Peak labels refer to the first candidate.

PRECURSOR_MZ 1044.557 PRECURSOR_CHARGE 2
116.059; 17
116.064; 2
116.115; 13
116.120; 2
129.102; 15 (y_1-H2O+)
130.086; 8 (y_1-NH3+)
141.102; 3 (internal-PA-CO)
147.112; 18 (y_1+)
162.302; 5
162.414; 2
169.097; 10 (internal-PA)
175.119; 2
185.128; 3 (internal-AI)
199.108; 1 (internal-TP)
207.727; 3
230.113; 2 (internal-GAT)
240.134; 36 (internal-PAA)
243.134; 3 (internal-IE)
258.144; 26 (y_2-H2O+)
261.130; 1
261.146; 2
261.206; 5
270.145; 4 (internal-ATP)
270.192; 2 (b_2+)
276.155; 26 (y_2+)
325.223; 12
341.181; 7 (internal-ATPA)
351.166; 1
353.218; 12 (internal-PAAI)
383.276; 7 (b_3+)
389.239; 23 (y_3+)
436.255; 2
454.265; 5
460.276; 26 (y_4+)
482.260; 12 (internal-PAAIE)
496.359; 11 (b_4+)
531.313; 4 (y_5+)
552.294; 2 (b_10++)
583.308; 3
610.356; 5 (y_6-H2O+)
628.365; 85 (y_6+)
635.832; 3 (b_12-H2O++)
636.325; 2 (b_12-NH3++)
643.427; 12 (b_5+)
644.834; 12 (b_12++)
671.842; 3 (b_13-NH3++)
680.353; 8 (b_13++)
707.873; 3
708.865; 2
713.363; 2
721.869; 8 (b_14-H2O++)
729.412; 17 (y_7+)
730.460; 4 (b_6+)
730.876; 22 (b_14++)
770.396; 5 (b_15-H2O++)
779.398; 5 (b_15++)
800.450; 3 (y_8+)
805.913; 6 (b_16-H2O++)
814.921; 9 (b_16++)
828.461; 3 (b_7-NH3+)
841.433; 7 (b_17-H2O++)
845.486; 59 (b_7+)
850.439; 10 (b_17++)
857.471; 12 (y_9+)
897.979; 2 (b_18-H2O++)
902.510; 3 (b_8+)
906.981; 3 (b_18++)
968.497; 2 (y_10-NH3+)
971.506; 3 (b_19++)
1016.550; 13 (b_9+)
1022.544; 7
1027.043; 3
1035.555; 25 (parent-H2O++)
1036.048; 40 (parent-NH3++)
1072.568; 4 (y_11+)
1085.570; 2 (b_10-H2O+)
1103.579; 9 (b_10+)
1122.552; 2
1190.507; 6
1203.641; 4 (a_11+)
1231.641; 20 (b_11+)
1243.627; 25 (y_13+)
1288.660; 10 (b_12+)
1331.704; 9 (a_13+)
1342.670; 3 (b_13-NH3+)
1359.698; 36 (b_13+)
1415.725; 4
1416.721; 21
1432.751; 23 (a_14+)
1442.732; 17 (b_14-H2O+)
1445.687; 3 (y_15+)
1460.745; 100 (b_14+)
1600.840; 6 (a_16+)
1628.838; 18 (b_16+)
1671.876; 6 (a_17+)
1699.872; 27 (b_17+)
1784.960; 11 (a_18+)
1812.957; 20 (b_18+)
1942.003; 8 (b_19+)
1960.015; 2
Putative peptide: RLLLFSDGNSQGATPAAIEK
Certainty: 99%
Modifications: none | Elemental formula: C91H150N26O30 | Intensity explained: 89% | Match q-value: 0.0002 | From protein: Collagen alpha-1(VI) chain (COL6A1, P12109) | Protein's organism: Homo sapiens | Order not fixed by the main ion series: R1-L2

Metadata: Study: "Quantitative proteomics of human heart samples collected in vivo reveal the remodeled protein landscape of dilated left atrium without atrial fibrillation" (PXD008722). Source species: Homo sapiens. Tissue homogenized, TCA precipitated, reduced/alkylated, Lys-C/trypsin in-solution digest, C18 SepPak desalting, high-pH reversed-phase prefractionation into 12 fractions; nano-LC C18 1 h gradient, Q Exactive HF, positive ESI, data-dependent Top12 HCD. Experimental condition: material: right atrium biopsy; clinical group: mitral valve regurgitation; fraction: 3. For digestion, trypsin was used. Fragmentation used: HCD.